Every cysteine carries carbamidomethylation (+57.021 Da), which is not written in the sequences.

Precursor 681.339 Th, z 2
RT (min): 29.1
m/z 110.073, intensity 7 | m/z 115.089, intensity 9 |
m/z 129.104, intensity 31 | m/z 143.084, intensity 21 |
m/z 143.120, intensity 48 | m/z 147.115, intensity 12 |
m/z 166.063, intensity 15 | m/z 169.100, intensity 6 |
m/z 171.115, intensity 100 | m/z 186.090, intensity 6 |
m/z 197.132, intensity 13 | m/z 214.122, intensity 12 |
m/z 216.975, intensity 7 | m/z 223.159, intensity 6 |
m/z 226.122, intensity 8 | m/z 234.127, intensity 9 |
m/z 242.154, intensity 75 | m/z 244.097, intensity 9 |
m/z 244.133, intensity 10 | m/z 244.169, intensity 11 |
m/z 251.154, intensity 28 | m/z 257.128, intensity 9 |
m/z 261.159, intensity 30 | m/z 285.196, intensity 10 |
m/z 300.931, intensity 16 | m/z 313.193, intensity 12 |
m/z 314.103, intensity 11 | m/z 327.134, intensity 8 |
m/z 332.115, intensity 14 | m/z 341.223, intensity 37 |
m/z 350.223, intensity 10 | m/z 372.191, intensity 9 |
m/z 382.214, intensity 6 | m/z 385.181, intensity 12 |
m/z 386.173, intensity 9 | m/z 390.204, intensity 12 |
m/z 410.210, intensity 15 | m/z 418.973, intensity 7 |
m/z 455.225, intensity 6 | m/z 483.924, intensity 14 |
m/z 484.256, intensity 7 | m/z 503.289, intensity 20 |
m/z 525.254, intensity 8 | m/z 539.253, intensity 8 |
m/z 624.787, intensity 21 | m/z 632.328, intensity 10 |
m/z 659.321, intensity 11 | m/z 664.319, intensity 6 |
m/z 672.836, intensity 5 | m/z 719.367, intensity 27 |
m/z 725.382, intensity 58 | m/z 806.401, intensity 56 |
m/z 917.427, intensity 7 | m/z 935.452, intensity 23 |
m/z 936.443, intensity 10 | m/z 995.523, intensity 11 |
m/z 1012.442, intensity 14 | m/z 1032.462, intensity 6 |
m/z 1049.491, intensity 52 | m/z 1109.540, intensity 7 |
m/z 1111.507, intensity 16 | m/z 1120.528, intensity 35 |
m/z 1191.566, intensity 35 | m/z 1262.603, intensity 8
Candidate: VAAANESSELENK 0.99
PTMs: none
Matched intensity: 64%
Bonds covered: 12 of 12
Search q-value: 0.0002
Observed mass: 1360.663 Da
Order not shown by the fragments: none
Peak labels: y1 (147.115); y2 (261.159); y3 (390.204); y4 (503.289); y5 (632.328); y6 (719.367); y7 (806.401); y8 (935.452); y9 (1049.491); y9^2+ (525.254); y10 (1120.528); y11 (1191.566); y12 (1262.603); b2 (171.115); b3 (242.154); b4 (313.193); y1-H2O (129.104); y2-NH3 (244.133); y3-H2O (372.191); y8-H2O (917.427); y9-NH3 (1032.462); b5-NH3 (410.210); b6-NH3 (539.253); a2 (143.120); a4 (285.196); int AA-CO (115.089); int AA (143.084); int AN (186.090); int AAA (214.122); int NE (244.097); int AAN (257.128); int AANE (386.173)

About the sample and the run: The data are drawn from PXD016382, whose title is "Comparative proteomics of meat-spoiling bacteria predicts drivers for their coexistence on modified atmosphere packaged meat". Experimental condition: material: bacterial cells; medium: meat simulation medium; time: exponential growth phase. Digestion protease: trypsin. Instrument: Q Exactive HF-X; fragmentation: HCD.